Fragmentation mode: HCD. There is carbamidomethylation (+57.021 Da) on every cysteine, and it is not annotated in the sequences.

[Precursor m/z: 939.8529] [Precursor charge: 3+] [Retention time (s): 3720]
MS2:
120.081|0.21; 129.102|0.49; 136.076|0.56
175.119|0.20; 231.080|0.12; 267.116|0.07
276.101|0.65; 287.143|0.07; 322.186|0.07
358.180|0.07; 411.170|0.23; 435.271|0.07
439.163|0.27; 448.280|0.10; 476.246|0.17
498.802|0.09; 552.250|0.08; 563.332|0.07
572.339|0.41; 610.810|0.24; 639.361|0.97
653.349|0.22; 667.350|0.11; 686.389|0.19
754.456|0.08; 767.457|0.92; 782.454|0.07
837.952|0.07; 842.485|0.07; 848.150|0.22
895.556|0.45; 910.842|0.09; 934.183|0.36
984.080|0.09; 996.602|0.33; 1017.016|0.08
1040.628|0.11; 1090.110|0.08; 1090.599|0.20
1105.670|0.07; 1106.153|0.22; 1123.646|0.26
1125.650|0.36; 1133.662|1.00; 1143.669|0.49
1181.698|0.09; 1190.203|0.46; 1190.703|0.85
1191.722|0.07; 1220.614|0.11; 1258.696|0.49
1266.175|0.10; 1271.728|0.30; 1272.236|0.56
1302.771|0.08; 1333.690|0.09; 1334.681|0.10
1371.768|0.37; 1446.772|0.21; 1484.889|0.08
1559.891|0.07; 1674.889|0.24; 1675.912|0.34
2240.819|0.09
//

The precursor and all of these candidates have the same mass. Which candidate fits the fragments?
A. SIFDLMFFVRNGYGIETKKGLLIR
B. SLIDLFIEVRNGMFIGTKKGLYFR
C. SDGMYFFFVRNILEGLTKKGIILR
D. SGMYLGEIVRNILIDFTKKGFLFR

SGMYLGEIVRNILIDFTKKGFLFR (D).

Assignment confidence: 0.99
Ion assignments: 175.119 [y1]; 322.186 [y2]; 435.271 [y3]; 639.361 [y5]; 767.457 [y6]; 895.556 [y7]; 448.280 [y7²⁺]; 996.602 [y8]; 498.802 [y8²⁺]; 1143.669 [y9]; 572.339 [y9²⁺]; 1258.696 [y10]; 1371.768 [y11]; 686.389 [y11²⁺]; 984.080 [y16²⁺]; 1040.628 [y17²⁺]; 1133.662 [y19²⁺]; 1190.203 [y20²⁺]; 1271.728 [y21²⁺]; 910.842 [y23³⁺]; 276.101 [b3]; 439.163 [b4]; 552.250 [b5]; 1220.614 [b11]; 610.810 [b11²⁺]; 1333.690 [b12]; 667.350 [b12²⁺]; 1446.772 [b13]; 1674.889 [b15]; 837.952 [b15²⁺]; 1090.110 [b19²⁺]; 1125.650 [y9-H2O]; 563.332 [y9-H2O²⁺]; 1181.698 [y20-NH3²⁺]; 411.170 [a4]; 934.183 [precursor-NH3³⁺]; 120.081 [imm F]; 136.076 [imm Y]; 1190.703 [y20²⁺ iso1]; 1272.236 [y21²⁺ iso1]